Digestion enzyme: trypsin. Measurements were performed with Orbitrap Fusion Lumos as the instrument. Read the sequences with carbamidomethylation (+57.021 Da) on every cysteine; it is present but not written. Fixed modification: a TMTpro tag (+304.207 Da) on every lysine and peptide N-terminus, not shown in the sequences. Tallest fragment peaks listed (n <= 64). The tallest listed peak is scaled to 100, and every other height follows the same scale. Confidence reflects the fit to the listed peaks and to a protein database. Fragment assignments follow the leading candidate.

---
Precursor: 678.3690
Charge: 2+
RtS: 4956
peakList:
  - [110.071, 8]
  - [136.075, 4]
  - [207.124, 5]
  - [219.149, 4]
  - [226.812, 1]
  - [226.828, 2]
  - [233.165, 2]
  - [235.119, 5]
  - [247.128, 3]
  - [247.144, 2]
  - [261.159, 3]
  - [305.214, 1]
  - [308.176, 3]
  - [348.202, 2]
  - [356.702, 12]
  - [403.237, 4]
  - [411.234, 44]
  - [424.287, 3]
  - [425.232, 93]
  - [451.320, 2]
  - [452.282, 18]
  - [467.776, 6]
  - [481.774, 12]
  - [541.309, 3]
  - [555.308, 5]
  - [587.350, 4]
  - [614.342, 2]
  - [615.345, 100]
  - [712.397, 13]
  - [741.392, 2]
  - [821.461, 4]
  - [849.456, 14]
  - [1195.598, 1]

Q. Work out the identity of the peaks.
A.
y2 +VE: 247.128
y6: 741.392
b1 +F: 452.282
b2 +Y: 615.345
b3 +P: 712.397
b4 +H: 849.456
b4^2+: 425.232
b5^2+ +I: 481.774
b6^2+ +F: 555.308
a1: 424.287
a2: 587.350
a4: 821.461
int. PH-28: 207.124
int. FV-28: 219.149
int. IF-28: 233.165
int. PH: 235.119
int. FV: 247.144
int. IF: 261.159
int. PHI: 348.202
imm(H): 110.071
imm(Y): 136.075
tag ion: 305.214

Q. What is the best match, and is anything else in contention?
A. FYPHIFVE, probability 0.99